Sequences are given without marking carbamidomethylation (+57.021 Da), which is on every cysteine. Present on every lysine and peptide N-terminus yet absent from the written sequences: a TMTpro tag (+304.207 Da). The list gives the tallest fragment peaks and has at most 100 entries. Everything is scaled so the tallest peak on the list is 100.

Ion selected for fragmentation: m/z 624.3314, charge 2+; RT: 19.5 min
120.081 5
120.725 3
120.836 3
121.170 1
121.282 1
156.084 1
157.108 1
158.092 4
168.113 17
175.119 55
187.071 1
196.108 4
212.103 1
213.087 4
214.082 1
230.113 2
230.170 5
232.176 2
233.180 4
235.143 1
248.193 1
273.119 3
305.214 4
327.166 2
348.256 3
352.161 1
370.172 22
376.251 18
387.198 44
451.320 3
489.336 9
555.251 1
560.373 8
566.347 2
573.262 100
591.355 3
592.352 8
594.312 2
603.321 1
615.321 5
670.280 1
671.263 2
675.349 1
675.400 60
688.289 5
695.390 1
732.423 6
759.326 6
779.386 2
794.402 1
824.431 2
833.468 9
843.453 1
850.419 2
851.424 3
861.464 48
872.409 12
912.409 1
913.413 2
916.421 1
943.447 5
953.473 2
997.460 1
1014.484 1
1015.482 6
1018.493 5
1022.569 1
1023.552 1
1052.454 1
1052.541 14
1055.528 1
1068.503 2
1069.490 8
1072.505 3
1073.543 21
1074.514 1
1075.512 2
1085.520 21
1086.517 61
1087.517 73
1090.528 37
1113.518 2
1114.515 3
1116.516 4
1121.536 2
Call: ALADGEPDR (confidence 0.99)
Modified residues: only the fixed ones | Chemical formula: C46[13C]7H87N13[15N]2O19 | Error: +0.3 ppm | Bonds covered: 7 of 8 | From protein: Oxysterol-binding protein-related protein 8 (Osbpl8, B9EJ86) | Location: 4-12 | Species: Mus musculus | Measured neutral mass: 1246.648 Da | Cleavage: one end was not made by the enzyme | Residues the ladder does not order: P7-D8
Matched peaks: {"y1-H2O": 157.11, "y1-NH3": 158.09, "y1": 175.12, "internal AD": 187.07, "internal PD": 213.09, "y2-NH3": 273.12, "intact tag": 305.21, "a1": 348.26, "y3-NH3": 370.17, "b1": 376.25, "y3": 387.20, "b2": 489.34, "y5-H2O": 555.25, "b3": 560.37, "y5": 573.26, "prec-H2O 2+": 615.32, "y6-H2O": 670.28, "y6-NH3": 671.26, "b4": 675.40, "y6": 688.29, "b5": 732.42, "y7": 759.33, "a6": 833.47, "b6-H2O": 843.45, "b6": 861.46, "y8": 872.41, "b8-H2O": 1055.53, "b8": 1073.54}

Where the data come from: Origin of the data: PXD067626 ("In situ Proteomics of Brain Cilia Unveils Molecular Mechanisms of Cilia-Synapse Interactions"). The origin of the sample is Mus musculus. Recorded for this sample: extract: streptavidin-enriched biotinylated proteins; fraction: fraction 1. Cleavage enzyme: trypsin. The experiment used HCD for fragmentation.